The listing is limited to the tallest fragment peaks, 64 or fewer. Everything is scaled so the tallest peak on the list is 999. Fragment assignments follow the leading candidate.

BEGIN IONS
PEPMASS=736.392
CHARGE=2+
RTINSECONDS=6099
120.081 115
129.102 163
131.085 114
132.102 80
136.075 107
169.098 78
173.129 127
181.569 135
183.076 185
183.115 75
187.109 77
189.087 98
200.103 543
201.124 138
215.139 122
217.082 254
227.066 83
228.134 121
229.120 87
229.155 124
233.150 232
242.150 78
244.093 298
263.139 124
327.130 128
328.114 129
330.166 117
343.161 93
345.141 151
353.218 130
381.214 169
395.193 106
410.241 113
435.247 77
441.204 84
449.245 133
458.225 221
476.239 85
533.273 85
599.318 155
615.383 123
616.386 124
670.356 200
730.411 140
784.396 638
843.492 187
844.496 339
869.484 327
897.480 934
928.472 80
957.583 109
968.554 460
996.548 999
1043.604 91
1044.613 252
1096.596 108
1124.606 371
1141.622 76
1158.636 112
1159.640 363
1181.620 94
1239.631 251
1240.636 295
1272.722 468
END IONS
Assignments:
132.102: y1
233.150: y2
476.239: y4
599.318: b5
670.356: b6
784.396: b7
897.480: b8
449.245: b8(2+)
996.548: b9
1124.606: b10
1239.631: b11
215.139: y2-H2O
330.166: y3-H2O
458.225: y4-H2O
187.109: a2
869.484: a8
968.554: a9
327.130: int QDT-H2O
343.161: int VQD
345.141: int QDT
1240.636: b11 13C
Proposed sequence: DVREVANLVQDTL
Confidence: confident
Mods: none; Theoretical neutral mass: 1470.7678 Da; Explained intensity: 48%; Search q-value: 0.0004; Measured neutral mass: 1470.769 Da; Residues the ladder does not order: D1-V5
Likely interfering peptide: AQLDSIIDDRVIL [z=2] - b2 200.103, y5 615.383, y6 730.411, y7 843.492, y9 1043.604, y10 1158.636

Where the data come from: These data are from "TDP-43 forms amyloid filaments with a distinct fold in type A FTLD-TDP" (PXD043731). Origin (species): Homo sapiens. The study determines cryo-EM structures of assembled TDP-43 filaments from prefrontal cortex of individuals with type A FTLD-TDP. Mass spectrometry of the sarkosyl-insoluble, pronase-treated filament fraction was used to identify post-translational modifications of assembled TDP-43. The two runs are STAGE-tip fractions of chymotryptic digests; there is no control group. The protease here was chymotrypsin. Acquisition: HCD on Orbitrap Eclipse.